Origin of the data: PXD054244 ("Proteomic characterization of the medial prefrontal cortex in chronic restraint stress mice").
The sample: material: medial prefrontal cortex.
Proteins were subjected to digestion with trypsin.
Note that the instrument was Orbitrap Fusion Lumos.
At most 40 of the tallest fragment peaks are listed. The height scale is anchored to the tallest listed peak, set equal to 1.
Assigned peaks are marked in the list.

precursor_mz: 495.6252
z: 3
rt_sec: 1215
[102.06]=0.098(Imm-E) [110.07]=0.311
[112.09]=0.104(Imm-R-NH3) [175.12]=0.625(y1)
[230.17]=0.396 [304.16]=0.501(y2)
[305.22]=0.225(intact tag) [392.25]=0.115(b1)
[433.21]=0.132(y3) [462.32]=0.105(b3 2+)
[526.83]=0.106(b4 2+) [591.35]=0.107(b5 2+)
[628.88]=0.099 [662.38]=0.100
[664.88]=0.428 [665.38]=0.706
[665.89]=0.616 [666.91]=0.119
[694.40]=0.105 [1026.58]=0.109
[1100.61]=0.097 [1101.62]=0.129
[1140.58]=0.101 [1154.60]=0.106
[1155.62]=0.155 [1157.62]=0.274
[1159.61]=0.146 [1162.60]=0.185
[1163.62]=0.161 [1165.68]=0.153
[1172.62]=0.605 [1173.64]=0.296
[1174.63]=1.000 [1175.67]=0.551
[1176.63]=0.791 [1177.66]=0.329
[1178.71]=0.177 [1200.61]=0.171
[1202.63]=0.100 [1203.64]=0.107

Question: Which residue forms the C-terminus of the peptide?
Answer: R (arginine).

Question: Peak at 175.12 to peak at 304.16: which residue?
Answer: A gap of 129.04 fits glutamate (E), residue mass 129.04.

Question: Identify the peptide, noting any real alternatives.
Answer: [+304.2071]-SVK[+304.2071]EEER (95%)